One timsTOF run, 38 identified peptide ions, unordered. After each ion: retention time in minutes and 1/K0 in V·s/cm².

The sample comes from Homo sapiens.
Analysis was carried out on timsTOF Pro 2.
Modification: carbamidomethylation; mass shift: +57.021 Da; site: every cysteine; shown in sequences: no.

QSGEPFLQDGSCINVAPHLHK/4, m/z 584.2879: 60.9 min, 1/K0 0.891
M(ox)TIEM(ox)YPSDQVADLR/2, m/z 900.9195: 59.9 min, 1/K0 1.119
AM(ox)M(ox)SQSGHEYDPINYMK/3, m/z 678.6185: 52.7 min, 1/K0 0.910
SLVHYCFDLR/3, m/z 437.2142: 61.2 min, 1/K0 0.793
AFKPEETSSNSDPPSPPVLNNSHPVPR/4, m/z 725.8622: 53.2 min, 1/K0 0.992
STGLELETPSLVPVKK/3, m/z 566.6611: 67.8 min, 1/K0 0.889
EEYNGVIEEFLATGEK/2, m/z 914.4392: 87.6 min, 1/K0 1.121
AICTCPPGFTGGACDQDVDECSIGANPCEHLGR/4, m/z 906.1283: 67.0 min, 1/K0 1.077
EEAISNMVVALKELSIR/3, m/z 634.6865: 91.2 min, 1/K0 0.924
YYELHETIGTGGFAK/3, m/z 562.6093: 57.9 min, 1/K0 0.875
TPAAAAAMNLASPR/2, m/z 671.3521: 55.2 min, 1/K0 1.058
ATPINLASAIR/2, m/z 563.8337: 63.1 min, 1/K0 0.905
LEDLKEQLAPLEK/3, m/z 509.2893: 60.3 min, 1/K0 0.872
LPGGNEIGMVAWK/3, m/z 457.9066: 71.5 min, 1/K0 0.780
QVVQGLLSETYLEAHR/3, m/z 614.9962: 69.5 min, 1/K0 0.938
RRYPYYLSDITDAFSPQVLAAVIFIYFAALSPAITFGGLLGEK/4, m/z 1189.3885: 107.7 min, 1/K0 1.092
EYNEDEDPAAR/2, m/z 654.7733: 31.3 min, 1/K0 0.944
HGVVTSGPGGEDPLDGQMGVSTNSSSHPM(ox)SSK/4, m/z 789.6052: 51.0 min, 1/K0 1.024
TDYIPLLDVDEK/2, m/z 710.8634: 81.2 min, 1/K0 0.998
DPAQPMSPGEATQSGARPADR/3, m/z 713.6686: 37.0 min, 1/K0 0.997
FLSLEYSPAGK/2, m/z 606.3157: 64.2 min, 1/K0 0.935
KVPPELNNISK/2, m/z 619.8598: 38.9 min, 1/K0 0.958
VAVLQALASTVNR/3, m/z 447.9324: 77.4 min, 1/K0 0.803
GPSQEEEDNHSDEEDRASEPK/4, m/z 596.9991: 22.5 min, 1/K0 0.854
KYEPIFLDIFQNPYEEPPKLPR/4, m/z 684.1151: 91.1 min, 1/K0 0.976
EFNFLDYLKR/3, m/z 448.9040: 83.0 min, 1/K0 0.763
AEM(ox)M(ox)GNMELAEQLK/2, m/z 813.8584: 54.9 min, 1/K0 1.072
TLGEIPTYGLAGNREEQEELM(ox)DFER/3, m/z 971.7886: 78.9 min, 1/K0 1.035
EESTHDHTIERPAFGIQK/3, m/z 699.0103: 38.8 min, 1/K0 0.962
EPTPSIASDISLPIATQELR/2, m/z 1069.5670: 88.8 min, 1/K0 1.273
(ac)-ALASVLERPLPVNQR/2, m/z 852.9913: 84.7 min, 1/K0 1.168
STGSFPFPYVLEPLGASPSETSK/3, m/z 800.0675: 97.0 min, 1/K0 0.949
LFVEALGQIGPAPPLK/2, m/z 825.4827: 87.2 min, 1/K0 1.114
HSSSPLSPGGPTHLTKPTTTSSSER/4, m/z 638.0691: 33.5 min, 1/K0 0.944
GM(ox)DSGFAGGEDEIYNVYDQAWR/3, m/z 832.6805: 84.9 min, 1/K0 0.975
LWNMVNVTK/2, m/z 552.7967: 59.0 min, 1/K0 0.918
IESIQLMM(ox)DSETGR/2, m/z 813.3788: 60.2 min, 1/K0 1.061
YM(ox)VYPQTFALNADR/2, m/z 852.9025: 68.7 min, 1/K0 1.098